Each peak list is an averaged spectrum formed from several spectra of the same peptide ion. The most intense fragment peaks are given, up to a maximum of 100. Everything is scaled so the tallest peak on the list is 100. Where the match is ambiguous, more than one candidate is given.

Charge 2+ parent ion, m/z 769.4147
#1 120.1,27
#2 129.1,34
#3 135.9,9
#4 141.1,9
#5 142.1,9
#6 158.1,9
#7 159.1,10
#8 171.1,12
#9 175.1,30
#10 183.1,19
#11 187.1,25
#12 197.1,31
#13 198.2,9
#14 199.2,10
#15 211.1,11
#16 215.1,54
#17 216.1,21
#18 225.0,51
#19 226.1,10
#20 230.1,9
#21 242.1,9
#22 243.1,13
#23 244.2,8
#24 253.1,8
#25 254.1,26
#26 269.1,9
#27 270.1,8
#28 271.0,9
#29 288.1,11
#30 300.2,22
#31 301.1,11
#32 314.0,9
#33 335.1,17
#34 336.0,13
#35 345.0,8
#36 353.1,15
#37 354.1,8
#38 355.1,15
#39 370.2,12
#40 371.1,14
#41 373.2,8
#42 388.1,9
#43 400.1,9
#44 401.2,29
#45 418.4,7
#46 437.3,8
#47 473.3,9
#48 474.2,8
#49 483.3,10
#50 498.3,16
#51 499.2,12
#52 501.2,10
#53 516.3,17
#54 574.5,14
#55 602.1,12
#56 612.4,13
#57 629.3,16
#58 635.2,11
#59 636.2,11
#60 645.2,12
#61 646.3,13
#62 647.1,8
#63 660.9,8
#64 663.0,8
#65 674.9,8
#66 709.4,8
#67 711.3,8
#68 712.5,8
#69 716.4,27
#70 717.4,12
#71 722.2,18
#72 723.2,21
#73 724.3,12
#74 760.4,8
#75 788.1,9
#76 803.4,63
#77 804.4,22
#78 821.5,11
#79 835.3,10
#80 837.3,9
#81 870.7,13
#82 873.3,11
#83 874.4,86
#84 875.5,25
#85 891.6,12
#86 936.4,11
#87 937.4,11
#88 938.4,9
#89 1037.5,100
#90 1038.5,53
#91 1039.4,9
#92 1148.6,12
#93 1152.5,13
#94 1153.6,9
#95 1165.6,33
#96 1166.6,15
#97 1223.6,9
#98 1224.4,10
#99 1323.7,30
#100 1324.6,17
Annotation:
m/z 135.9: imm. Y
m/z 158.1: y1-NH3
m/z 175.1: y1
m/z 187.1: a2
m/z 197.1: b2-H2O
m/z 215.1: b2
m/z 254.1: b3-H2O
m/z 288.1: y2
m/z 355.1: b4-H2O
m/z 373.2: b4
m/z 401.2: y3
m/z 498.3: y4-H2O
m/z 501.2: b5
m/z 516.3: y4
m/z 612.4: y5-NH3
m/z 629.3: y5
m/z 646.3: b6-H2O
m/z 716.4: y6
m/z 717.4: y6 isotope
m/z 760.4: parent-H2O 2+
m/z 803.4: y7
m/z 804.4: y7 isotope
m/z 874.4: y8
m/z 875.5: y8 isotope
m/z 1037.5: y9
m/z 1038.5: y9 isotope
m/z 1148.6: y10-NH3
m/z 1165.6: y10
m/z 1166.6: y10 isotope
m/z 1323.7: y12
m/z 1324.6: y12 isotope
Leading candidate: LTGTQYASSLDLLR, 99%
Elemental formula: C67H112N18O23 | Share of listed intensity explained: 50% | Residues whose order the peaks leave open: L1-T2, G3-T4

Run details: The analysed material came from Zea mays. Ions fragmented via HCD. Fragments were measured at unit resolution, so match them within 0.5 m/z.